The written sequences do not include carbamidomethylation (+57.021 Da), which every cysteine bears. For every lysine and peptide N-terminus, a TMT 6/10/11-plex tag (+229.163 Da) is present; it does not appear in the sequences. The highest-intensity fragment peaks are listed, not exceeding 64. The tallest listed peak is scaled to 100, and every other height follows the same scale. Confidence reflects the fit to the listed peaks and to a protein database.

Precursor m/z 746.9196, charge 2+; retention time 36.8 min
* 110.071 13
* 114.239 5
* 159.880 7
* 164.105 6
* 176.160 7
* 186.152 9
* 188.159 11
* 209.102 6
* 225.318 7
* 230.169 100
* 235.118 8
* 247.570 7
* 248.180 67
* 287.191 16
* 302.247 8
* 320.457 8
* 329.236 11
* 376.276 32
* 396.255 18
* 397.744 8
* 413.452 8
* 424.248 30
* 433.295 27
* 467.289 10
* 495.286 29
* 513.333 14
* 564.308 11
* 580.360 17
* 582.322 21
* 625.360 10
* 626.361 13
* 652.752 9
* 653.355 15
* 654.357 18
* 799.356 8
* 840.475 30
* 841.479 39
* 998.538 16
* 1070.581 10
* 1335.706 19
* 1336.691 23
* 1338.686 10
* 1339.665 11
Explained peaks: 376.276 is y1, 433.295 is y2, 580.360 is y3, 840.475 is y5, 998.538 is y7, 287.191 is b1, 424.248 is b2, 495.286 is b3, 582.322 is b4, 653.355 is b5, 564.308 is b4-H2O, 396.255 is a2, 467.289 is a3, 625.360 is a5, 110.071 is immonium H, 230.169 is tag ion
Likeliest peptide: GHASAPYFGK - firm
Matched intensity: 52%; Bond coverage: 8 of 9; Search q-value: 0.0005; Precursor neutral mass: 1491.825 Da

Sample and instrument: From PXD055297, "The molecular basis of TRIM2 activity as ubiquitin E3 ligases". Organisms in this study: Homo sapiens and Mus musculus. Sample conditions: method: TMT isobaric labelling, high pH reversed-phase fractionation, nanoLC-MS/MS DDA; fraction: fraction 3. Digestion enzyme: trypsin. Fragmentation was done with HCD.